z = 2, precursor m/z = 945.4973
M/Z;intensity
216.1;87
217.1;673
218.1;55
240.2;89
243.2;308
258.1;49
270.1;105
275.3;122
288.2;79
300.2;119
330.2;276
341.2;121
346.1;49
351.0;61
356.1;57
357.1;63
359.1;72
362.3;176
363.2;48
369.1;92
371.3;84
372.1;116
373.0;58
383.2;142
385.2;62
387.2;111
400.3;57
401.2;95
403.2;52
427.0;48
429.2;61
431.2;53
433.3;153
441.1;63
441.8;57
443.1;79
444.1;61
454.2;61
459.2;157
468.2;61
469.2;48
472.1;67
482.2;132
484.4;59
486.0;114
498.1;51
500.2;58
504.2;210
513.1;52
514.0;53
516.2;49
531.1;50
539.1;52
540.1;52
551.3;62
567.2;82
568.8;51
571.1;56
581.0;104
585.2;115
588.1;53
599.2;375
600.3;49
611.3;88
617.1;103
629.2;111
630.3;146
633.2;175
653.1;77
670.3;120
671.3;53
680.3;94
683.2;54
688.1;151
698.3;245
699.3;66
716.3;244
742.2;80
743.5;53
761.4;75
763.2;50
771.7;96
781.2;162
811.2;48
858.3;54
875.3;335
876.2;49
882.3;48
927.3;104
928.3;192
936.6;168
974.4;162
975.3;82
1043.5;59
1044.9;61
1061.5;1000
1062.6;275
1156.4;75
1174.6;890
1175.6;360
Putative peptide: SEIEGTVISVNQEAASKK, near certain
Theoretical neutral mass: 1888.9742 Da
Backbone bonds with an ion: 15 of 17
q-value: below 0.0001
Protein match: Putative efflux system component YknX (yknX, O31710)
Observed mass: 1888.980 Da
Fragment ions: b2 = 217.1; y2-NH3 = 258.1; y2 = 275.3; b3 = 330.2; y3 = 362.3; y3 isotope = 363.2; a4 = 431.2; y4 = 433.3; b4-H2O = 441.1; b4 = 459.2; b5-H2O = 498.1; y5 = 504.2; b5 = 516.2; b6-H2O = 599.2; b6-H2O isotope = 600.3; b6 = 617.1; y6 = 633.2; y13++ or a7 = 688.1; b7-H2O = 698.3; b7-H2O isotope = 699.3; b7 = 716.3; y7 = 761.4; y15++ = 781.2; y8 = 875.3; y8 isotope = 876.2; p-H2O++ = 936.6; y9 = 974.4; y9 isotope = 975.3; y10-H2O = 1043.5; y10 = 1061.5; y10 isotope = 1062.6; y11 = 1174.6; y11 isotope = 1175.6

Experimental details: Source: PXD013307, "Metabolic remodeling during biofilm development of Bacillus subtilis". The specimen is from Bacillus subtilis subsp. subtilis NCIB 3610 = ATCC 6051 = DSM 10. Recorded for this sample: strain: NCIB 3610; material: pellicle biofilm cells; time: 28 h. Digest: trypsin. Fragmented by HCD. Fragments were measured at unit resolution, so match them within 0.5 m/z.